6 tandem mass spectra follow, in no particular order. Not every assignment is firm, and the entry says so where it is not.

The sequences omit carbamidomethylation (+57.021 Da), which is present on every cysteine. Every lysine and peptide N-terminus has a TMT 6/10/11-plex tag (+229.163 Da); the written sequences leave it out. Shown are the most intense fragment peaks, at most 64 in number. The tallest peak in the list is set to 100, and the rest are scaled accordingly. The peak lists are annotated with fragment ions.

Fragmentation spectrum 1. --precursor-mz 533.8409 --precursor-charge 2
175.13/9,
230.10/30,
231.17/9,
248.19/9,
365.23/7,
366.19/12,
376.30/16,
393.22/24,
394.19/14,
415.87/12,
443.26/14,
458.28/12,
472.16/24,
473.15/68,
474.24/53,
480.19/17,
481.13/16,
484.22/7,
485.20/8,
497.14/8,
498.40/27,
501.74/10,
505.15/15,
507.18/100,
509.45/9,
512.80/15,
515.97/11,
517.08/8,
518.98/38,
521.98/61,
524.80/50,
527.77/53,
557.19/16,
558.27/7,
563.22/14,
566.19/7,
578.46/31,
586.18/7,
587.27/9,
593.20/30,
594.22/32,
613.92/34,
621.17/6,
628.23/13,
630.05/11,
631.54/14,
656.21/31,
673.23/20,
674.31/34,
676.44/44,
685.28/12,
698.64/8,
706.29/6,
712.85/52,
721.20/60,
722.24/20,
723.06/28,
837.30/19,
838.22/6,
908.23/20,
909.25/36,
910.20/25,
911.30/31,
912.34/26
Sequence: no peptide assigned

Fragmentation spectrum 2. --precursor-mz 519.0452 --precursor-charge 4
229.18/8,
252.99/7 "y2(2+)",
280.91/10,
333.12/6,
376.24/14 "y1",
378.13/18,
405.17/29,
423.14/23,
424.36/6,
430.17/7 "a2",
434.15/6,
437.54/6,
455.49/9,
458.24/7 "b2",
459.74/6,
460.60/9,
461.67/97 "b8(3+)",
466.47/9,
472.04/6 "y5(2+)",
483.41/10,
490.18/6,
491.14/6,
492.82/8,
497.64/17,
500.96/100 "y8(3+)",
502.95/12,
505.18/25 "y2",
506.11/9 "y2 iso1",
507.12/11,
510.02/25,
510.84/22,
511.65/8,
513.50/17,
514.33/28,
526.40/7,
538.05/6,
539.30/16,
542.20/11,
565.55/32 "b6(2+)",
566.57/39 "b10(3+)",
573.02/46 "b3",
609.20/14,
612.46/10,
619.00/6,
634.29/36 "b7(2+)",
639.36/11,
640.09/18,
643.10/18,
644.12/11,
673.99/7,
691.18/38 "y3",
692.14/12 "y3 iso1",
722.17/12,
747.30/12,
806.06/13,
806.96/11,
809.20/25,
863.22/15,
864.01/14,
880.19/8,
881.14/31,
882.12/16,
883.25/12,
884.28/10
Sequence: VEDTVKHDWEK
Reliability: 95%
Error: +0.3 ppm
Cleavages seen: 7 of 10
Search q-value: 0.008
From protein: Thioredoxin reductase 1, cytoplasmic (Txnrd1, Q9JMH6)
Stretches of unproven order: V1-E2, T4-K6

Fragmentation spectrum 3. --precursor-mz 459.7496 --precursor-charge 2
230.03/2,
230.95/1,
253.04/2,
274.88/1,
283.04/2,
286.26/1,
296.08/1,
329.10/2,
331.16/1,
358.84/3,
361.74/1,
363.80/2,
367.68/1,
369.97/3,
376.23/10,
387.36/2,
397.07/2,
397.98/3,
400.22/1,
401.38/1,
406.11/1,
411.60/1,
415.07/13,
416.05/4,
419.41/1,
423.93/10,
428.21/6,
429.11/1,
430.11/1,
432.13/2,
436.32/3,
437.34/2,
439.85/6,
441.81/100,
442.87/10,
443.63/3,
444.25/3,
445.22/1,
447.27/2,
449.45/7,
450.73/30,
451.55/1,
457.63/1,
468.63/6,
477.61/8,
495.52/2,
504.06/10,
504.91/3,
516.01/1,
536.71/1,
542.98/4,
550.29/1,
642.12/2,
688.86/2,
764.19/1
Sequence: not identified

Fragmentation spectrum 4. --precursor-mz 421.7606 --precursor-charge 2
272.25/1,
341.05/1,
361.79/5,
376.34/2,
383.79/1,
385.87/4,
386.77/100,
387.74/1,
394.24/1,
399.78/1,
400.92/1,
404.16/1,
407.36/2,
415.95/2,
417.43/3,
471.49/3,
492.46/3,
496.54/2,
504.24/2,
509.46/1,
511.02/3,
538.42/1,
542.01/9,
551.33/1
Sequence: no reliable match

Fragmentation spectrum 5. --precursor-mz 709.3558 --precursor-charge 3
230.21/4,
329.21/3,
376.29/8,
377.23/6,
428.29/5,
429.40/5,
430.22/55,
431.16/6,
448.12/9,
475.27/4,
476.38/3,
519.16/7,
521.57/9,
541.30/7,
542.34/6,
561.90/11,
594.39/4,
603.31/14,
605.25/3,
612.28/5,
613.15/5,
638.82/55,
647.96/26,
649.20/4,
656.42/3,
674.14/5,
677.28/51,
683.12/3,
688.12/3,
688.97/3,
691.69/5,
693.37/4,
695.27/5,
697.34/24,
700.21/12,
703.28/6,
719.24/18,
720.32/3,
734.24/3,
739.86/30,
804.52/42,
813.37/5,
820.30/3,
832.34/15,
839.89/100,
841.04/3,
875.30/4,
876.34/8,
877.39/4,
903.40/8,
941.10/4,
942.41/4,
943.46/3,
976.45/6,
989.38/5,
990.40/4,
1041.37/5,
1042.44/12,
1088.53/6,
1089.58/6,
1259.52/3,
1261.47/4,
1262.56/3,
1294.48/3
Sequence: unidentified

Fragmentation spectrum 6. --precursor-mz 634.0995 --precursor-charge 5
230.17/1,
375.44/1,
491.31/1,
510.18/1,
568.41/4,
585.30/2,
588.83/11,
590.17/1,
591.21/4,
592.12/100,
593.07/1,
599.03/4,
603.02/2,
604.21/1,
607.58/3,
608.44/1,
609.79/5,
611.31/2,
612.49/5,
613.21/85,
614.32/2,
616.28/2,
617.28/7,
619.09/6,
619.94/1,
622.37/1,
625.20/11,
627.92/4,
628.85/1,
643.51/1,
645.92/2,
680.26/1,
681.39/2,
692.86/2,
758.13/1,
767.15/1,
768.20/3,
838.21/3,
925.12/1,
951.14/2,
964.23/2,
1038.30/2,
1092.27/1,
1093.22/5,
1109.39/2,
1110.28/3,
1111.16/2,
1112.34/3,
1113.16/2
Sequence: unassigned

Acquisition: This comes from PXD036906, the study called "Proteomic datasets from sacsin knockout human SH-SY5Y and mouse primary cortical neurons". The origin of the sample is Mus musculus. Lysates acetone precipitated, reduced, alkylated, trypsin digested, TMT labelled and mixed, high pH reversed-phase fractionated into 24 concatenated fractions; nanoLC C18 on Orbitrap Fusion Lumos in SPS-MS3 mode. Cleavage enzyme: trypsin. Fragmented by CID. Fragment masses are of low resolution, good to about 0.5 m/z.